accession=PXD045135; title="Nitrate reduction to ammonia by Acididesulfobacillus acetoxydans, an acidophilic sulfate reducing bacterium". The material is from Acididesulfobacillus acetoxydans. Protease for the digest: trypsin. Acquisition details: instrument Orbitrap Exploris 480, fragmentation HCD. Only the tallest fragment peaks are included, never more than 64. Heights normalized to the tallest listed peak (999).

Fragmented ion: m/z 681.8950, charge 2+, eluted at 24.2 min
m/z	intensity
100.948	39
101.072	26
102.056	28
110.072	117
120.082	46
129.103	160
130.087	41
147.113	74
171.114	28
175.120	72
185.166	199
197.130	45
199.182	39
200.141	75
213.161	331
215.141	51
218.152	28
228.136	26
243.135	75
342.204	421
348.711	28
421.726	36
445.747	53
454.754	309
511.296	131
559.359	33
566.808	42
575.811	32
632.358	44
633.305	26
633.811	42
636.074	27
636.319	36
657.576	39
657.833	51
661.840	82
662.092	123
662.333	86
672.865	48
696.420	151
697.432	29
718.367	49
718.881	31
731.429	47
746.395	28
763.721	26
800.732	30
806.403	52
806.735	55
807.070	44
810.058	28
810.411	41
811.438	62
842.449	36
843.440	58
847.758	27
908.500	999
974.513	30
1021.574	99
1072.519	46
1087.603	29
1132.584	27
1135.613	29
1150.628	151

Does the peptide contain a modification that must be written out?
No modifications to list.

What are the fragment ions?
mz,ion
102.056,E immonium
110.072,H immonium
171.114,int VA
175.120,y1
185.166,a2
213.161,b2
215.141,int LE-CO
243.135,int LE
342.204,b3
348.711,y6^2
445.747,y8-H2O^2
454.754,y8^2
511.296,y9^2
559.359,y5
566.808,y10-H2O^2
575.811,y10^2
632.358,y11^2
696.420,y6
811.438,y7
908.500,y8
1150.628,y10

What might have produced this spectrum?
* VLEIPDHTVAIR, confident, 99%

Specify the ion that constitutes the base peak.
The peak at m/z 908.500 is y8: the last 8 residues (PDHTVAIR), charge 1+.